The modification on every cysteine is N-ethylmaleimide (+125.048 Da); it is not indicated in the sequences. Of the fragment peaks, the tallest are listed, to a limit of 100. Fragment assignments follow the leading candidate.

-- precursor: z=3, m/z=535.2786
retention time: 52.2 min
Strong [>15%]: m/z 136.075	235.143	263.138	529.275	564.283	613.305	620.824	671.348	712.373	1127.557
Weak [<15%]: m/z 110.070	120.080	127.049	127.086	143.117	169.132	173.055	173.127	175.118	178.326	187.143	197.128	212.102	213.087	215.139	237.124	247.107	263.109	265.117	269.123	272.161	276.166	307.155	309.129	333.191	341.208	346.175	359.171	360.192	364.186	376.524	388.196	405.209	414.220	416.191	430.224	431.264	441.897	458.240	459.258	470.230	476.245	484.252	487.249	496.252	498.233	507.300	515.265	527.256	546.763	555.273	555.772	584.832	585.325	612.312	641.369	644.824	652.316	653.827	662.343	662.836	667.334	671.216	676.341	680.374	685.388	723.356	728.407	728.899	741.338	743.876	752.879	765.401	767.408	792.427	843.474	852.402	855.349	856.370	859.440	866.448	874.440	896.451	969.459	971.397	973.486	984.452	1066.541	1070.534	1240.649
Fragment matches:
110.070	imm H
120.080	imm F
136.075	imm Y
175.118	y1+
187.143	TL-CO internal
197.128	TL-H2O internal
212.102	PN internal
215.139	TL internal
235.143	a2+
237.124	YT-CO internal
247.107	YT-H2O internal
263.138	b2+
265.117	YT internal
269.123	GPN internal
272.161	TLG internal
276.166	y2+
307.155	y5++
346.175	b3-H2O+
359.171	PNF internal
364.186	b3+
405.209	y3+
414.220	y11+++
416.191	GPNF internal
430.224	y7++
458.240	y4-H2O+
459.258	b4-H2O+
476.245	y4+
487.249	y8++
527.256	y9-NH3++
529.275	precursor-H2O+++
555.273	y10-H2O++
555.772	y10-NH3++
564.283	y10++
612.312	y11-NH3++
613.305	y5+
620.824	y11++
662.343	y12-H2O++
662.836	y12-NH3++
671.348	y12++
712.373	y6+
743.876	y13-H2O++
752.879	y13++
859.440	y7+
874.440	b8-H2O+
973.486	y8+
1070.534	y9+
1127.557	y10+
1240.649	y11+
Potential peptides:
- VYTLGPNFVHAETR 0.99
PTMs: none
Formula: C73H110N20O21
Calculated mass: 1602.8154 Da
Mass error: -0.9 ppm
Explained intensity: 81%
Order taken from the database: none

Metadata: The study's record names Yarrowia lipolytica and Rhodotorula toruloides. Recorded for this sample: strain: IFO0880; material: cells; method: label-free data-dependent acquisition, Orbitrap Fusion Lumos. The protease here was trypsin. Method used for fragmentation: HCD.